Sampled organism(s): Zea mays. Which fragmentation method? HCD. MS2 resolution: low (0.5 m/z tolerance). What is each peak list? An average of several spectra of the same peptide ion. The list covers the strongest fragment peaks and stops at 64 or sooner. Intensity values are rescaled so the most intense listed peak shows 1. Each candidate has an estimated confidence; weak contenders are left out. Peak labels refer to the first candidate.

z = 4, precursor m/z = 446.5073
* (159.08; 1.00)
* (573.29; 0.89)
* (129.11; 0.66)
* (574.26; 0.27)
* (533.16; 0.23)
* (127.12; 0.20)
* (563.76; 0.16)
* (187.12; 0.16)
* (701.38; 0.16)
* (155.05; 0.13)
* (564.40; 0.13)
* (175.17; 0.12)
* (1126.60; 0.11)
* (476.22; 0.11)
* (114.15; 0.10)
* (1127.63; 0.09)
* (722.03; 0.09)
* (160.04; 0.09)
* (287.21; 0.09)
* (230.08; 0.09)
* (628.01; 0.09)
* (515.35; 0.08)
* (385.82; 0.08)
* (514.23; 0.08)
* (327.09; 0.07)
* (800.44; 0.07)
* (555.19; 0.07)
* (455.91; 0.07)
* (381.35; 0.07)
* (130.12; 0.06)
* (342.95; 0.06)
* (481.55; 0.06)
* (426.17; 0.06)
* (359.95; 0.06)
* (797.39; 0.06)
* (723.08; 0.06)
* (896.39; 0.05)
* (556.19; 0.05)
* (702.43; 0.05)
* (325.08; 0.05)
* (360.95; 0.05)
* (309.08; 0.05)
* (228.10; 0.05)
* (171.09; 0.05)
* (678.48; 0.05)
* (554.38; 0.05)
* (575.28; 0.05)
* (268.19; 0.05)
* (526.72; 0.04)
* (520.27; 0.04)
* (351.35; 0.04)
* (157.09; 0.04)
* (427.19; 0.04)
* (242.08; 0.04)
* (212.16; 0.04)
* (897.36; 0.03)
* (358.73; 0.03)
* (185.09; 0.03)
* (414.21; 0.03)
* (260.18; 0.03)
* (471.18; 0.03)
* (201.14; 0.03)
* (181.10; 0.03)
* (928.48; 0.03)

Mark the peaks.
175.17: y1; 476.22: y4; 573.29: y5; 287.21: y5 2+; 701.38: y6; 351.35: y6 2+; 800.44: y7; 928.48: y8; 515.35: y9 2+; 1126.60: y10; 563.76: y10 2+; 628.01: y11 2+; 678.48: y12 2+; 722.03: y13 2+; 187.12: b2; 157.09: y1-H2O; 159.08: a2; 574.26: y5 isotope; 702.43: y6 isotope; 1127.63: y10 isotope

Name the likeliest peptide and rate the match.
SVGPSTKPTQVKPSTLR
Confidence in the match: 99%

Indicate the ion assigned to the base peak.
Identity of m/z 159.08: a2 - the first 2 residues (SV), charge 1+, minus CO.